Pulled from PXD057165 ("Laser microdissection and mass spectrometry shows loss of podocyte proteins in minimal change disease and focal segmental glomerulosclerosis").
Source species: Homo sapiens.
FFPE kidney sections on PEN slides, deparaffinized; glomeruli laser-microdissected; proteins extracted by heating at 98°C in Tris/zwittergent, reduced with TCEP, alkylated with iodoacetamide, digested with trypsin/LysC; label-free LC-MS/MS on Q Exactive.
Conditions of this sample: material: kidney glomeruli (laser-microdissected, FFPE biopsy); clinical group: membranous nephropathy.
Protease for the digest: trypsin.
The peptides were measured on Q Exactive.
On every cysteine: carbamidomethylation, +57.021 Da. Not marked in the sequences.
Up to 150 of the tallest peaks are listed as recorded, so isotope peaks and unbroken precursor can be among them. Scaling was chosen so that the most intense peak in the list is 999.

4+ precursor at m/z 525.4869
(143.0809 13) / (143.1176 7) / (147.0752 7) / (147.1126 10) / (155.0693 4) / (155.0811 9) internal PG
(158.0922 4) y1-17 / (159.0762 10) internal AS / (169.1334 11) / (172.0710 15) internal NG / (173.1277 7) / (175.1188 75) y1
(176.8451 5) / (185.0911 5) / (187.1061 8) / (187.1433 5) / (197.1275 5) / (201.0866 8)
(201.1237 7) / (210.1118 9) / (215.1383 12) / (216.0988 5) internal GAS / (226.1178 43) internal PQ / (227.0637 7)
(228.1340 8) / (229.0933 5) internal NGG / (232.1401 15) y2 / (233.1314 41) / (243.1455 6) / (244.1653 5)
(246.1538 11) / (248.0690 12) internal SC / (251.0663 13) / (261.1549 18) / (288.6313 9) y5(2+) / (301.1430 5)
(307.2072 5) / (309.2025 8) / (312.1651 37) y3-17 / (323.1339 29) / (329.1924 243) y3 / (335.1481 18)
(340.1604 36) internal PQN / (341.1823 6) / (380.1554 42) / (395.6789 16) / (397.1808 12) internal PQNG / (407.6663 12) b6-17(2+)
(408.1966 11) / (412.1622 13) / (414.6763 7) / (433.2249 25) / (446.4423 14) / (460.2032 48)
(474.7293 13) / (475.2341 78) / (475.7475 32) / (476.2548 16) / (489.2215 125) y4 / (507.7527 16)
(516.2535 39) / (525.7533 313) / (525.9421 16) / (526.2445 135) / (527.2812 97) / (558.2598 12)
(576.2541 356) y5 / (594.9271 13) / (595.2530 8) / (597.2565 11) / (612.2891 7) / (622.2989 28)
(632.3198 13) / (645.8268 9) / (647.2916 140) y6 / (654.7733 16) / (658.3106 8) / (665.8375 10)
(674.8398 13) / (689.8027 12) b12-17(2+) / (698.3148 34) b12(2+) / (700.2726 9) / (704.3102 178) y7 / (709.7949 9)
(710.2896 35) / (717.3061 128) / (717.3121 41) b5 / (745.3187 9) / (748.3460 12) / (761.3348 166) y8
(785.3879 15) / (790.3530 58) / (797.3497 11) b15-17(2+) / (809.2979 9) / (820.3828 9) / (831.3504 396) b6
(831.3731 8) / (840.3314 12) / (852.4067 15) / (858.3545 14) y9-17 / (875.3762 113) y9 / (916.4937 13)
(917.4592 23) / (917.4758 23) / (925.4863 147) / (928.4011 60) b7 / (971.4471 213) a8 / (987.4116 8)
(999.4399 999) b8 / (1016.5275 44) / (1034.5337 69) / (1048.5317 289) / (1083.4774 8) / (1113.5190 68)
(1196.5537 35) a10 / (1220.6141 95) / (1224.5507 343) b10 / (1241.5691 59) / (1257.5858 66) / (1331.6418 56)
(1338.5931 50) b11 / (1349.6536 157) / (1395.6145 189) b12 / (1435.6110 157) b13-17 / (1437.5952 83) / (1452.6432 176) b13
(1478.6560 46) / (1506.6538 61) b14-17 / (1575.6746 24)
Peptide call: RRECDNPAPQNGGASCPGR (99%)
Elemental formula: C80H131N33O30S2; Error: +0.2 ppm; Cleavages seen: 13 of 18; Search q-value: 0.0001; From protein: Complement component C8 alpha chain (C8A, P07357); Protein positions: 559-577; Measured neutral mass: 2097.918 Da; Order not fixed by the main ion series: R1-D5, P9-Q10